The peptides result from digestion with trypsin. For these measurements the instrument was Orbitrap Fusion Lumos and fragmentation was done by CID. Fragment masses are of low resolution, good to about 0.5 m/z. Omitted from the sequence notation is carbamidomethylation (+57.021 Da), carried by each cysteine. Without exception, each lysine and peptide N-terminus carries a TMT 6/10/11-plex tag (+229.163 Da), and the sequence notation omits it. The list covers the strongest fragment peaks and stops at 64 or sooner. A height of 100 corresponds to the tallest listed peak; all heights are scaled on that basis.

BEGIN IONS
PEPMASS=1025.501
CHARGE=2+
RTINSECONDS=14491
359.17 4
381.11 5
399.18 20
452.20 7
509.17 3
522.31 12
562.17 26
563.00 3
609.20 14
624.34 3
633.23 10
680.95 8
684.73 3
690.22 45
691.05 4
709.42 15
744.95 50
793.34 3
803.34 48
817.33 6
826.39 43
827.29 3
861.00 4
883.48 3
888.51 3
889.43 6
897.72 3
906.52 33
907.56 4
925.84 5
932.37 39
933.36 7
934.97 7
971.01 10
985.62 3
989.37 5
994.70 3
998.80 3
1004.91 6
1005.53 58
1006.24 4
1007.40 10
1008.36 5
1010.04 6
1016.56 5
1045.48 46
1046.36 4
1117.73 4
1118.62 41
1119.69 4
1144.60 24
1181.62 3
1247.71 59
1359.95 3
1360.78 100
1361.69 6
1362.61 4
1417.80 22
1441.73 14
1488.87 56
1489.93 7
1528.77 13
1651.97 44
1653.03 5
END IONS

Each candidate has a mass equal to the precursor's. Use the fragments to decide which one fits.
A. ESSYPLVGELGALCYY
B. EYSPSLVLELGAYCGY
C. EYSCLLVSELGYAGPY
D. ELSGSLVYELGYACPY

EYSPSLVLELGAYCGY, option B.

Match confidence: 99%
Identified fragments: 359.17 [b1], 381.11 [y3-H2O], 399.18 [y3], 522.31 [b2], 562.17 [y4], 563.00 [y4+i], 609.20 [b3], 633.23 [y5], 690.22 [y6], 691.05 [y6+i], 793.34 [b5], 803.34 [y7], 888.51 [b6-H2O], 889.43 [b6-NH3], 906.52 [b6], 907.56 [b6+i], 932.37 [y8], 933.36 [y8+i], 1005.53 [b7], 1016.56 [p-H2O^2], 1045.48 [y9], 1046.36 [y9+i], 1118.62 [b8], 1119.69 [b8+i], 1144.60 [y10], 1247.71 [b9], 1360.78 [b10], 1361.69 [b10+i], 1417.80 [b11], 1441.73 [y13], 1488.87 [b12], 1489.93 [b12+i], 1528.77 [y14], 1651.97 [b13], 1653.03 [b13+i]